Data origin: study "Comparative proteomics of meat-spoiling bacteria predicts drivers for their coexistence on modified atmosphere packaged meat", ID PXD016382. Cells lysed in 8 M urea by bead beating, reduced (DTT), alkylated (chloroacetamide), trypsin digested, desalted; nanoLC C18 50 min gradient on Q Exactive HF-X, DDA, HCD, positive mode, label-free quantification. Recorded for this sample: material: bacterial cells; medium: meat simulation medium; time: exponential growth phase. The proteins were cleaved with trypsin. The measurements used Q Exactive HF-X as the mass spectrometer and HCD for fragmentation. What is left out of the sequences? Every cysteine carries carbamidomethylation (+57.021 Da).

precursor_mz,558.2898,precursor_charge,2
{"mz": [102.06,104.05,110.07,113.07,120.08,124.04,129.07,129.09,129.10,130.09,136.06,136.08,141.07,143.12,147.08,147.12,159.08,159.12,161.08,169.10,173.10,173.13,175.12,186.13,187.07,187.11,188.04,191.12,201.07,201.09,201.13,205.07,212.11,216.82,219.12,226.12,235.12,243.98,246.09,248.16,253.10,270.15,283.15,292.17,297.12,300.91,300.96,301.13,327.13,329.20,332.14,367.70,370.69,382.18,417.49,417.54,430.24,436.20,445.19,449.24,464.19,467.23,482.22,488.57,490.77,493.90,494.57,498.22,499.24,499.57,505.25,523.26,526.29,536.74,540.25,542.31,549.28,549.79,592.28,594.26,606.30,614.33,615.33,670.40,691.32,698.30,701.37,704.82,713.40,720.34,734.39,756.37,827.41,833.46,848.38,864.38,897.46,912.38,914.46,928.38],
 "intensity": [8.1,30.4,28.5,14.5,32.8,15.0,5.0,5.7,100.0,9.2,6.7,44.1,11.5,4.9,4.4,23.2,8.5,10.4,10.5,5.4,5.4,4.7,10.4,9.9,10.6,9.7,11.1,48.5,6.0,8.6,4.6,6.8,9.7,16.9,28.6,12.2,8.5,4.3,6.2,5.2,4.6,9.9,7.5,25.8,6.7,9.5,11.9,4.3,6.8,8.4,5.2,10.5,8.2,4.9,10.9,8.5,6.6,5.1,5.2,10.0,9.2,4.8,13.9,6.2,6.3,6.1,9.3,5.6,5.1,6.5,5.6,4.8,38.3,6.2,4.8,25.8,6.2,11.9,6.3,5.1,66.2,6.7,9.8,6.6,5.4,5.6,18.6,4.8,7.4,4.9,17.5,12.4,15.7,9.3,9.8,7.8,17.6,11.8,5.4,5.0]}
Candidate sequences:
1. AFYKPNM[Oxidation]TK [secure, 98%]
Molecular formula: C51H78N12O14S
Calculated monoisotopic mass: 1114.5481 Da
Precursor error: +15.2 ppm
Bonds covered: 5 of 8
Peak labels:
- Imm-M, 104.05
- Imm-F, 120.08
- y1-H2O, 129.10
- y1-NH3, 130.09
- Imm-Y, 136.08
- y1, 147.12
- a2, 191.12
- b2, 219.12
- y2, 248.16
- y6 2+, 367.70
- b3, 382.18
- y7 2+, 449.24
- prec-CH4SO 2+, 526.29
- prec-H2O 2+, 549.28
- y5, 606.30
- y6, 734.39
- y7-CH4SO, 833.46
- y7, 897.46